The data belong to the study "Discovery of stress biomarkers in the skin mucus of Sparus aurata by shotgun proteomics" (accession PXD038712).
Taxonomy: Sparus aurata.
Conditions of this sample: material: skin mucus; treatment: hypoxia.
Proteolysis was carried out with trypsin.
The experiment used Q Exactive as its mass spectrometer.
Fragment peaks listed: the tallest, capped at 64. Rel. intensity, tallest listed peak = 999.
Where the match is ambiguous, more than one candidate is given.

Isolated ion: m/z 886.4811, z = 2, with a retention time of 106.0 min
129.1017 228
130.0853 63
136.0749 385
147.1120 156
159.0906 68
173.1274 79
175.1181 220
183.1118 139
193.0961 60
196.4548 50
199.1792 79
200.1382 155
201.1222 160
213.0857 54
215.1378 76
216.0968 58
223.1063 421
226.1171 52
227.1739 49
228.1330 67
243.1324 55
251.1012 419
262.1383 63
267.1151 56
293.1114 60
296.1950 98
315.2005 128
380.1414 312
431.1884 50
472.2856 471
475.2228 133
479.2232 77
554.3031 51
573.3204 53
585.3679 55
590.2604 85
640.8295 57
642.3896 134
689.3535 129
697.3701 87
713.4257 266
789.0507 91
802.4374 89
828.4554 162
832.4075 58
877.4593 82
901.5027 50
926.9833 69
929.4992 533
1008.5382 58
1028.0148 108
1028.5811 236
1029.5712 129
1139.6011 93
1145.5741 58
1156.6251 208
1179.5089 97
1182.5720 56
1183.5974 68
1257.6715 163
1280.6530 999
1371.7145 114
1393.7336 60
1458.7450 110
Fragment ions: 173.1274: a2, 175.1181: y1, 183.1118: b2-18, 201.1222: b2, 296.1950: b3-18, 431.1884: internal-SNTQ, 472.2856: y4, 585.3679: y5, 642.3896: y6, 713.4257: y7, 828.4554: y8, 929.4992: y9, 1139.6011: y11-17, 1156.6251: y11, 1257.6715: y12, 1371.7145: y13, 1458.7450: y14
Possible peptides: {"LSLSNTQVTDAGLPSLR": "99%"}
Formula: C75H130N22O27; Precursor mass error: +0.0 ppm; Share of listed intensity explained: 33%; Cleavages seen: 12 of 16; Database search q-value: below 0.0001; From protein: Si:ch73-173p19.1 (si:ch73-173p19.1, A0A671YFL1); Residues: 780-796; Order not fixed by the main ion series: L1-S2, Q7-V8, P14-L16